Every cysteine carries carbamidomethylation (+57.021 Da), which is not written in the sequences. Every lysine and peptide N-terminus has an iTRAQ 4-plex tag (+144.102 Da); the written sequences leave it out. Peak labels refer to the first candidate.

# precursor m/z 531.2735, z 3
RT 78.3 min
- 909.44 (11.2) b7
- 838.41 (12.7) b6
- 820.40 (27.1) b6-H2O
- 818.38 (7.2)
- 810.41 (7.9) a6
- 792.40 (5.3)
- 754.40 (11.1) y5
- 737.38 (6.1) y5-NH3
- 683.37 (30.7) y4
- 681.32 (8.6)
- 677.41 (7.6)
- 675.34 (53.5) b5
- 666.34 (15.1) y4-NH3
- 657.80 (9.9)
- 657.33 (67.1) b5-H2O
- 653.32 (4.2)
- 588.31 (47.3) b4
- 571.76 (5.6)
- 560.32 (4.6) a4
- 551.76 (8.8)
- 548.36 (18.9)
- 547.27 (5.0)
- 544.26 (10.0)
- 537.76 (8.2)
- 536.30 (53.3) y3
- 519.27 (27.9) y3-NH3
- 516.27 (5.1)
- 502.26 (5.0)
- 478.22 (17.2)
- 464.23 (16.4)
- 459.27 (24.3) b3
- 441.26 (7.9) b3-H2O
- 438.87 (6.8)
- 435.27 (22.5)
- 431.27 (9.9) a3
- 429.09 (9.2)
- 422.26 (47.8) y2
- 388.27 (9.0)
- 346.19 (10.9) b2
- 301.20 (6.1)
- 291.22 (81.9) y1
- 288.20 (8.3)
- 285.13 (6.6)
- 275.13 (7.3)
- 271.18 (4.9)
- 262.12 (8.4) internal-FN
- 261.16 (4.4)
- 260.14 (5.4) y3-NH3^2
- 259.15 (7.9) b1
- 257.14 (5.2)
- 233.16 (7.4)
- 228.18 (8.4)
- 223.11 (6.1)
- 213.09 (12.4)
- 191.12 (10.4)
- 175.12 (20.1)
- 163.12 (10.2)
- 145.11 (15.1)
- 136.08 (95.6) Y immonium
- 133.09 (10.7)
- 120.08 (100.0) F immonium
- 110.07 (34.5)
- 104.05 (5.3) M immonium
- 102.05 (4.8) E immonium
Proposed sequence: NSLESYAFNMK
ID confidence: very high, 99%
Close rivals: none found
Chemical formula: C65[13C]6H110N16[15N]2O21S | Theoretical neutral mass: 1590.7956 Da | Error: +1.9 ppm | Intensity explained: 68% | Backbone bonds with an ion: 10 of 10 | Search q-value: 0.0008 | From protein: Heat shock cognate 71 kDa protein (HSPA8, P11142) | Taxon: Homo sapiens | Observed mass: 1590.799 Da

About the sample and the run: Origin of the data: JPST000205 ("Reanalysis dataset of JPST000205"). organism=Homo sapiens. Experimental condition: strain: HCT116; material: cells; health: colorectal cancer; itraq mix: metastatic clone (116, 117) vs non-metastatic parent clone (114, 115). Proteolysis was carried out with trypsin. The mass spectrometer used for acquisition was LTQ Orbitrap Velos.